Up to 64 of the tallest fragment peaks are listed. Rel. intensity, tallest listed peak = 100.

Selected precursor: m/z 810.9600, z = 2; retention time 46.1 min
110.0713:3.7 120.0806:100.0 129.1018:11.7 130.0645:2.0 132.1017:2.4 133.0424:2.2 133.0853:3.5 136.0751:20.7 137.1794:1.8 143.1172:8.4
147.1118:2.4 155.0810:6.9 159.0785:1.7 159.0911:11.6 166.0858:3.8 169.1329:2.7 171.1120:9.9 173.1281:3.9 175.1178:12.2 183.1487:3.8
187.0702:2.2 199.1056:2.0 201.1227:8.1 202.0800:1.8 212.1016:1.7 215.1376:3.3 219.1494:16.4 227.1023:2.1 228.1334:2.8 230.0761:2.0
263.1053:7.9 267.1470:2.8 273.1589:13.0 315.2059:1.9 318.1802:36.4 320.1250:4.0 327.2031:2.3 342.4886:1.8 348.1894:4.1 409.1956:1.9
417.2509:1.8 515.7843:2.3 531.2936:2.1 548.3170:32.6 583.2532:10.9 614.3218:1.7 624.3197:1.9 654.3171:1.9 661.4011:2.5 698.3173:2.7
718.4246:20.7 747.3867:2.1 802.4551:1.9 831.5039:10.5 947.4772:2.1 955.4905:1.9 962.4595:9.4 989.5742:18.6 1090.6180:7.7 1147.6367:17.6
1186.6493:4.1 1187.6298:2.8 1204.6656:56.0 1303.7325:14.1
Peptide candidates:
* GLFVGGTGTLGLPYLR: confident
PTMs: none | Elemental formula: C76H121N19O20 | Calculated mass: 1619.9035 Da | Mass error: +1.2 ppm | Source protein: Chondroitin sulfate proteoglycan 4 (CSPG4, Q6UVK1) | Neutral mass: 1619.905 Da
Ions assigned: 175.12 = y1, 548.32 = y4, 661.40 = y5, 718.42 = y6, 831.50 = y7, 989.57 = y9, 1090.62 = y10, 1147.64 = y11, 1204.67 = y12, 1303.73 = y13, 171.11 = b2, 318.18 = b3, 417.25 = b4, 531.29 = b6, 1186.65 = y12-H2O, 1187.63 = y12-NH3, 614.32 = b7-H2O, 143.12 = a2, 215.14 = internal TL, 120.08 = Imm-F, 136.08 = Imm-Y

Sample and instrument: Sample source (organism): Homo sapiens. Experimental condition: material: urine; clinical group: healthy; extract: protein fraction (ultrafiltration retentate, digested); fraction: fraction 3-5; method: LC-MS/MS, Q Exactive. The technique used to fragment the peptides was HCD.